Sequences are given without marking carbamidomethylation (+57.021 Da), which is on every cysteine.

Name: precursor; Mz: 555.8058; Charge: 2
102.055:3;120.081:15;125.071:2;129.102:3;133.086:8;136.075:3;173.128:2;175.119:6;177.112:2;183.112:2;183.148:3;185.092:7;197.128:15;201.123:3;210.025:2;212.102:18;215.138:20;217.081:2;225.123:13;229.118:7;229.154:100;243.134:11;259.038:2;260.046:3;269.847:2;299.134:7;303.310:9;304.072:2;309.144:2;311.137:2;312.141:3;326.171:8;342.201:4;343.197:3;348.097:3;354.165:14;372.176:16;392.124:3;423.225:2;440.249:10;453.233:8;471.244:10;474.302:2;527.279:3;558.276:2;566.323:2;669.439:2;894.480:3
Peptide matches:
1. ELEVISPNPL	99%
PTMs: none | Molecular formula: C50H83N11O17 | Precursor mass error: +0.2 ppm | Source protein: Hemicentin-1 (HMCN1, A0A2B4SKM3) | Termini: one end was not made by the enzyme | Order not fixed by the main ion series: E1-L2, P9-L10
What each peak is: 102.055: a1, 173.128: internal-IS-CO, 183.112: internal-IS-H2O, 185.092: internal-SP, 201.123: internal-IS, 212.102: internal-PN, 215.138: a2, 225.123: b2-H2O, 229.118: internal-EV, 229.154: y2, 243.134: b2, 299.134: internal-SPN, 326.171: y3-NH3, 342.201: internal-LEV, 343.197: y3, 354.165: b3-H2O, 372.176: b3, 423.225: y4-NH3, 440.249: y4, 453.233: b4-H2O, 471.244: b4, 527.279: y5

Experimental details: The sample was obtained from Stylophora pistillata. The study maps spatial protein–protein interactions among the organic matrix proteins embedded in the skeleton of the stony coral Stylophora pistillata. Cleaned, powdered skeleton was chemically cross-linked with BS3, then decalcified in EDTA, giving EDTA-soluble and EDTA-insoluble protein fractions. Cross-linked peptides were identified by tandem mass spectrometry to build interaction networks. Recorded for this sample: material: skeleton (cleaned skeletal powder); treatment: BS3 cross-linking; extract: EDTA-soluble skeletal organic matrix. Protein digestion was performed with trypsin. Instrument used: Q Exactive HF.